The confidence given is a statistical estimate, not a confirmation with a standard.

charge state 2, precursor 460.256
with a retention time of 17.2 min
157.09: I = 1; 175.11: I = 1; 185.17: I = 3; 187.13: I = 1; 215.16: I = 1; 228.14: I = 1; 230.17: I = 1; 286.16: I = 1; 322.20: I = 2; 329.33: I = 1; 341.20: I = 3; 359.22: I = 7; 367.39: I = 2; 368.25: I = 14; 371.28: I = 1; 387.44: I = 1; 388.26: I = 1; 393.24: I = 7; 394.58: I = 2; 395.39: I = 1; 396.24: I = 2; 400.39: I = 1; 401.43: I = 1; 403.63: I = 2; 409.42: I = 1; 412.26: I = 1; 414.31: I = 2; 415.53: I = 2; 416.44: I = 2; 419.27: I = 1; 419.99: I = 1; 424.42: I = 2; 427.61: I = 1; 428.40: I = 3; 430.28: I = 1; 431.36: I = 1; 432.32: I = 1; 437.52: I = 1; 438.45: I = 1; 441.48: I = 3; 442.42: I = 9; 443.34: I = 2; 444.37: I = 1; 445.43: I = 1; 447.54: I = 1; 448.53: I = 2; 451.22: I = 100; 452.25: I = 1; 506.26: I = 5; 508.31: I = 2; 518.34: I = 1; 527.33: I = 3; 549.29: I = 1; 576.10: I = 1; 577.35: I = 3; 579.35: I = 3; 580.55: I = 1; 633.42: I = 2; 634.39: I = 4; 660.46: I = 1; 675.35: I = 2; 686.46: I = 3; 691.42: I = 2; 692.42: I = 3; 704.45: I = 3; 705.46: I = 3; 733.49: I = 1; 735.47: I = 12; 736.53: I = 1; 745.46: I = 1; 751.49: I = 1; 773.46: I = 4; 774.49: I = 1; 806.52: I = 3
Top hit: LATQIAM(+15.99)R, secure, 99%
Formula: C38H70N12O12S; Explained intensity: 56%; Backbone bonds with an ion: 5 of 7; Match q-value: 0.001; Observed mass: 918.497 Da; Order not fixed by the main ion series: A6-R8
Assigned peaks: 393.24 = y3 +AM(+15.99)R, 506.26 = y4 +I, 634.39 = y5 +Q, 735.47 = y6 +T, 368.25 = y6++, 806.52 = y7 +A, 185.17 = b2 +LA, 527.33 = b5 +TQI, 451.22 = parent-H2O++, 736.53 = y6 isotope

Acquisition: Experimental condition: run type: fraction series; organism: Methanosaeta and Candidatus Velamenicoccus archaeovorus (enrichment culture); material: cells; medium: methanogenic medium with limonene as carbon source; fraction: gel slice 10. The digestion used trypsin. The instrument in this experiment was LTQ Orbitrap Velos; ions were fragmented by CID. Expect fragment mass errors of up to 0.5 m/z.